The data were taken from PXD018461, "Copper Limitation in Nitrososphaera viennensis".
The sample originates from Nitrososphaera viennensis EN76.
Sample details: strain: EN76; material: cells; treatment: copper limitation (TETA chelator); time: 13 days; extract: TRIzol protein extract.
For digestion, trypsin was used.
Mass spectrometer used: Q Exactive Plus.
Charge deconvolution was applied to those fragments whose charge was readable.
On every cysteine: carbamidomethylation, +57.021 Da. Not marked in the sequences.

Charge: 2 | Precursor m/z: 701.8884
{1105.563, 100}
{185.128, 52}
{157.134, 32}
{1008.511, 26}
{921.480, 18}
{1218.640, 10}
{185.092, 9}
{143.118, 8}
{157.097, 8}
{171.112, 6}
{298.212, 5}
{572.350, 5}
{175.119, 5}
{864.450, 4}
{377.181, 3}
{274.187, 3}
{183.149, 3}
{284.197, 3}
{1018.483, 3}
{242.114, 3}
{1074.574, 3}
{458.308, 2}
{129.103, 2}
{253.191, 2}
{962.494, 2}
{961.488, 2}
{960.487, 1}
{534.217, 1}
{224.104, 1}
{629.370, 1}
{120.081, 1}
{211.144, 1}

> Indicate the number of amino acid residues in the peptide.
Number of residues: 13.

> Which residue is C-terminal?
Arginine, i.e. R.

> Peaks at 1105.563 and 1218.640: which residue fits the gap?
For a gap of 113.077, the match is leucine or isoleucine (L/I), with residue mass 113.084.

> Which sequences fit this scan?
AILPSGYENAIVR
Match confidence: 99%

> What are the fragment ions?
1105.563 y10; 185.128 b2; 157.134 a2; 1008.511 y9; 921.480 y8; 1218.640 y11; 185.092 int(PS); 157.097 int(PS-CO); 298.212 b3; 572.350 y5; 175.119 y1; 864.450 y7; 274.187 y2; 183.149 int(LP-CO); 284.197 int(AIV); 242.114 int(PSG); 458.308 y4; 534.217 int(PSGYE); 224.104 int(PSG-H2O); 211.144 int(LP)

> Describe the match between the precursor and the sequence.
Referenced to the computed m/z of 701.8881, the error is +0.5 ppm.